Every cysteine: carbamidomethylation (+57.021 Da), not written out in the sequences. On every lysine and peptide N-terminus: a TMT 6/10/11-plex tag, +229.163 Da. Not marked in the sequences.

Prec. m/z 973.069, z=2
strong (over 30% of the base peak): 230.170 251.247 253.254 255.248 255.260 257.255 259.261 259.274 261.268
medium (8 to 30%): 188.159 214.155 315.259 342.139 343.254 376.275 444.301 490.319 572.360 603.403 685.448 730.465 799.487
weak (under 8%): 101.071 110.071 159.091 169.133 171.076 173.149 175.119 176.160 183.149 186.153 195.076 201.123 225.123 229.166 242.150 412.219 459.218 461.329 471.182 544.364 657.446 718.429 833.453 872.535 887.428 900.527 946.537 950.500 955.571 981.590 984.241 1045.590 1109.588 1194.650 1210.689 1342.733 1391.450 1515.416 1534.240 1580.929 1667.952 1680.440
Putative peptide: ITQLNTVLDDLNK (confidence 0.99)
Monoisotopic mass: 1944.1297 Da | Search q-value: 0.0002 | From protein: ATP-binding cassette, subfamily D (ALD), member 3 (MGAL_10B049495, A0A8B6FRN5) | Protein positions: 390-402 | Residues the ladder does not order: none
Fragment annotation:
| m/z | ion |
|---|---|
| 101.071 | Q immonium |
| 230.170 | cleaved tag |
| 315.259 | a1 |
| 343.254 | b1 |
| 376.275 | y1 |
| 444.301 | b2 |
| 490.319 | y2 |
| 544.364 | a3 |
| 572.360 | b3 |
| 603.403 | y3 |
| 657.446 | a4 |
| 685.448 | b4 |
| 718.429 | y4 |
| 799.487 | b5 |
| 833.453 | y5 |
| 872.535 | a6 |
| 900.527 | b6 |
| 946.537 | y6 |
| 981.590 | b7-H2O |
| 1210.689 | b9-NH3 |
| 1342.733 | b10 |

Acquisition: The sample originates from Mytilus galloprovincialis. The sample: material: oocytes; multiplexed conditions: seawater control, DMSO 1.5 M, ethylene glycol 1.5 M, each cryoprotectant with flash freezing or monitored slow freezing; fraction: 5. Protease used: trypsin. Data acquired on LTQ Orbitrap Elite.